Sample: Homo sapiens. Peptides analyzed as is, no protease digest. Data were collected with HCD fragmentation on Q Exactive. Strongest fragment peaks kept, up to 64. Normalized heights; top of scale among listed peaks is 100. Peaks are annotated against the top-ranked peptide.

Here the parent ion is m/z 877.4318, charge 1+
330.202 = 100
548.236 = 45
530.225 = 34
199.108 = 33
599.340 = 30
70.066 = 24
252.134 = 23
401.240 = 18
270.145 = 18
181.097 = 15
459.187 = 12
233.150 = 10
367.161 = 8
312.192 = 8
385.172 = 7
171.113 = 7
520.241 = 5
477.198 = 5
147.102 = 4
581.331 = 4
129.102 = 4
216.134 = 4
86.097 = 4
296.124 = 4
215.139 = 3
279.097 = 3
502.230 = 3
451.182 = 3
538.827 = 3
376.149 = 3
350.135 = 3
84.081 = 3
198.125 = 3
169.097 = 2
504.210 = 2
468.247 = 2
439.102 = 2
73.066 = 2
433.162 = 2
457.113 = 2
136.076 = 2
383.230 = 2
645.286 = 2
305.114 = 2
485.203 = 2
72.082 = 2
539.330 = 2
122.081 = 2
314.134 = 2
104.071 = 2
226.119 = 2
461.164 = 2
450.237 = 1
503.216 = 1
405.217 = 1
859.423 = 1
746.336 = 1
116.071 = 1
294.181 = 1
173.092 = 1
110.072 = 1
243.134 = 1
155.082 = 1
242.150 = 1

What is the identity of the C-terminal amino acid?
That is leucine or isoleucine (L/I).

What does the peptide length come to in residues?
Number of residues: 8.

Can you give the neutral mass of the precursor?
Evaluating 1 × (m/z − 1.00728) gives 876.425 Da.

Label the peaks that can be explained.
233.150 [y2] | 330.202 [y3] | 401.240 [y4] | 599.340 [y6] | 279.097 [b2] | 376.149 [b3] | 477.198 [b4] | 548.236 [b5] | 645.286 [b6] | 746.336 [b7] | 215.139 [y2-H2O] | 312.192 [y3-H2O] | 383.230 [y4-H2O] | 581.331 [y6-H2O] | 459.187 [b4-H2O] | 530.225 [b5-H2O] | 520.241 [a5] | 859.423 [prec-H2O] | 155.082 [internal TA-H2O] | 169.097 [internal AP] | 171.113 [internal PT-CO] | 173.092 [internal TA] | 181.097 [internal PT-H2O] | 199.108 [internal PT] | 252.134 [internal PTA-H2O] | 270.145 [internal PTA] | 296.124 [internal DPT-H2O] | 314.134 [internal DPT] | 385.172 [internal DPTA] | 468.247 [internal PTAPT] | 70.066 [imm(P)] | 86.097 [imm(L/I)] | 136.076 [imm(Y)]

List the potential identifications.
1. YDPTAPTL (0.99)

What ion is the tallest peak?
m/z 330.202 is labelled y3, which refers to the last 3 residues (PTL), charge 1+.